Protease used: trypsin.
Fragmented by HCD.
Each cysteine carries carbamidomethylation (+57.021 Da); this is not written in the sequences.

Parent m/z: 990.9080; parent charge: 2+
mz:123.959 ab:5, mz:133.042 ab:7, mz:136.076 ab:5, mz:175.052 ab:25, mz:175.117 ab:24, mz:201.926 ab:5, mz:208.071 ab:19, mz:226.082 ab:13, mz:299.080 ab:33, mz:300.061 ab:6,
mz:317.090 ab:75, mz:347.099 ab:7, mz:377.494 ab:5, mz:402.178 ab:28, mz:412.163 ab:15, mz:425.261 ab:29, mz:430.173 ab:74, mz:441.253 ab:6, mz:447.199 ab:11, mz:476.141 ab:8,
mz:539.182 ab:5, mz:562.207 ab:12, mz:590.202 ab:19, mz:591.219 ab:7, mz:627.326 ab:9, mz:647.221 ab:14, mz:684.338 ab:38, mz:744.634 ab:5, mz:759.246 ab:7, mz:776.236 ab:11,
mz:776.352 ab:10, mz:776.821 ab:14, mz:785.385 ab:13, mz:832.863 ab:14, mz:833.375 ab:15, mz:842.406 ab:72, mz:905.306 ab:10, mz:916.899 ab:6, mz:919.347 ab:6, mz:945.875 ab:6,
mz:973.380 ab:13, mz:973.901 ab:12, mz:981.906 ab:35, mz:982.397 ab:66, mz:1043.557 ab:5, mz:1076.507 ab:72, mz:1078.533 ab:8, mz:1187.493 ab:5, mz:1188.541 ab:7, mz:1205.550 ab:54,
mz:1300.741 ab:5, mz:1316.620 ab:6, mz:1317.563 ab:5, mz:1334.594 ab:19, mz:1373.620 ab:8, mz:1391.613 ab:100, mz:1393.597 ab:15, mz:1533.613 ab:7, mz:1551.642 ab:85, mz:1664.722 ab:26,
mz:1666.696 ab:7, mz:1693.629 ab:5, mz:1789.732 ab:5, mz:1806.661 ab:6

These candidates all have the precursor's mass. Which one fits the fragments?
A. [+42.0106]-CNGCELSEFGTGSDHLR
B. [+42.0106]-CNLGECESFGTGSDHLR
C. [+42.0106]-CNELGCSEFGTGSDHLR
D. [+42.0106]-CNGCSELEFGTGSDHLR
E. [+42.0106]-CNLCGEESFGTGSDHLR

E, that is, [+42.0106]-CNLCGEESFGTGSDHLR. Matching b and y ions: 11 for A, 15 for B, 11 for C, 10 for D and 18 for E.

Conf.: high, 99%
Peak annotations:
immonium C(cam)	133.042
a1	175.052
y1	175.117
b2-18	299.080
b2-17	300.061
b2	317.090
internal CGE	347.099
a3	402.178
b3-18	412.163
y3	425.261
b3	430.173
internal CGEE	476.141
a4	562.207
b4	590.202
b5	647.221
y6	684.338
b6-17	759.246
y7	785.385
y15^2+	832.863
y8	842.406
b7	905.306
p-18^2+	981.906
p-17^2+	982.397
y10	1076.507
y11	1205.550
y12-17	1317.563
y12	1334.594
y13	1391.613
y14	1551.642
y15	1664.722
b15	1693.629